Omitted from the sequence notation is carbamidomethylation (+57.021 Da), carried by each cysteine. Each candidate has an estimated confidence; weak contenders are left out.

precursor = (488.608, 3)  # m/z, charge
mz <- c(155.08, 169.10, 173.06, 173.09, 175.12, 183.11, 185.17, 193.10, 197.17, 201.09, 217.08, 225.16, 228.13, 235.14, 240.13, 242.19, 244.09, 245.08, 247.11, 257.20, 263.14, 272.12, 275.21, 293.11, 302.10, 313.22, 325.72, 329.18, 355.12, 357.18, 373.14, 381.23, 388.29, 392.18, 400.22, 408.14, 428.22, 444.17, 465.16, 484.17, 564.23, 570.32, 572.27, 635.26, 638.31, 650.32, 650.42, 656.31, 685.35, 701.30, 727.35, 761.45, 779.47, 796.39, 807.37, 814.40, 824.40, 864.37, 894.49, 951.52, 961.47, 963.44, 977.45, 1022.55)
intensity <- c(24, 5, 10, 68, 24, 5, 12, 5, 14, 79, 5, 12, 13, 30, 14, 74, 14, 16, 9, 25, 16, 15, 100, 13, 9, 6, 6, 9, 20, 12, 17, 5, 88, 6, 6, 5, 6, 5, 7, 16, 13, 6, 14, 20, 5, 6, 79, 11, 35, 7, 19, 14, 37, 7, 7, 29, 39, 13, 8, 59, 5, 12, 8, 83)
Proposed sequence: LKAEAGDEYVIKK
Confidence in the match: 0.99
Modifications: none
Share of listed intensity explained: 74%
Peaks accounted for: y2 (275.21); y3 (388.29); y5 (650.42); y5 2+ (325.72); y6 (779.47); y7 (894.49); y8 (951.52); y9 (1022.55); b2 (242.19); b3 (313.22); b6 (570.32); b7 (685.35); b8 (814.40); b9 (977.45); y2-H2O (257.20); y6-H2O (761.45); y6-H2O 2+ (381.23); b2-NH3 (225.16); b8-H2O (796.39); int(GD) (173.06); int(AE-CO) (173.09); int(AE) (201.09); int(DE-CO) (217.08); int(YV-CO) (235.14); int(AGD) (244.09); int(DE) (245.08); int(YV) (263.14); int(AEA) (272.12); int(EY) (293.11); int(GDE) (302.10); int(KAE) (329.18); int(EAGD) (373.14); int(EYV) (392.18); int(KAEA) (400.22); int(DEY) (408.14); int(GDEY) (465.16)

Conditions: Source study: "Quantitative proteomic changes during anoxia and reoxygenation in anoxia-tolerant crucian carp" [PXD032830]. Sample details: organism: Carassius carassius. Proteins were subjected to digestion with trypsin. Note that the instrument was Q Exactive.